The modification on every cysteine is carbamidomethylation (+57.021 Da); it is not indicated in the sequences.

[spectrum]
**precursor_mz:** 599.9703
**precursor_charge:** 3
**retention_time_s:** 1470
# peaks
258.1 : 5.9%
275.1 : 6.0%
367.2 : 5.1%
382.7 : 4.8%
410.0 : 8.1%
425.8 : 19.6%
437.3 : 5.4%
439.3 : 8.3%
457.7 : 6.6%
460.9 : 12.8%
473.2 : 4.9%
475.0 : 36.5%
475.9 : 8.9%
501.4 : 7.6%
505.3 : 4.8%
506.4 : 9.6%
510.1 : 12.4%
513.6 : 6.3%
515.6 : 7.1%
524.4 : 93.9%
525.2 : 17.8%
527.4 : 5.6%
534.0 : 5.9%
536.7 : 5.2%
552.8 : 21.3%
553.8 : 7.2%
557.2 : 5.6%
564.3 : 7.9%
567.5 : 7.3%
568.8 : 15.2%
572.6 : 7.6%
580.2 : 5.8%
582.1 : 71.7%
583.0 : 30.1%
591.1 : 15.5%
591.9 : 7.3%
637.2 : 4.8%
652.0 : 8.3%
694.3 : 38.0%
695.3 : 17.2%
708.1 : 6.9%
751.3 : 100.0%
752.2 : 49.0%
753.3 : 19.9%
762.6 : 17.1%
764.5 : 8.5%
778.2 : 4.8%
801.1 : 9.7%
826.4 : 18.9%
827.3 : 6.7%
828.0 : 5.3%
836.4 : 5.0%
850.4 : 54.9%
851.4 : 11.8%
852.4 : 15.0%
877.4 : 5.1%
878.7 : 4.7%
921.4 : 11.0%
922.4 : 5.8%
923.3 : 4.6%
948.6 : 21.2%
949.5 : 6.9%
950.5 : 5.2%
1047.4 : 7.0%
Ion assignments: 275.1 y_2 +QK | 637.2 y_5 +CMA | 694.3 y_6 +G | 751.3 y_7 +G | 850.4 y_8 +V | 425.8 y_8^2 | 921.4 y_9 +A | 582.1 y_11^2 +QL | 505.3 b_5 | 764.5 b_7 +MQ | 439.3 b_8^2 +L | 948.6 b_9 +A | 475.0 b_9^2 | 524.4 b_10^2 +V | 552.8 b_11^2 +G | 762.6 b_15^2 | 826.4 b_16^2 +Q | 258.1 y_2-17 | 695.3 y_6 13C | 752.2 y_7 13C | 851.4 y_8 13C | 922.4 y_9 13C | 949.5 b_9 13C
ID: AKHPAMQLAVGGCMAQK [very strong, 99%]
Molecular formula: C75H128N24O21S3
Monoisotopic mass: 1796.8848 Da
Precursor mass error: +2.4 ppm
Bond coverage: 10 of 16
Taxon: Cutibacterium granulosum
Neutral mass: 1796.889 Da

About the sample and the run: The sample originates from Cutibacterium granulosum DSM 20700. The sample was digested using trypsin. The peptide ions were fragmented by CID; the mass spectrometer was Orbitrap Fusion Lumos. Fragment masses are of low resolution, good to about 0.5 m/z.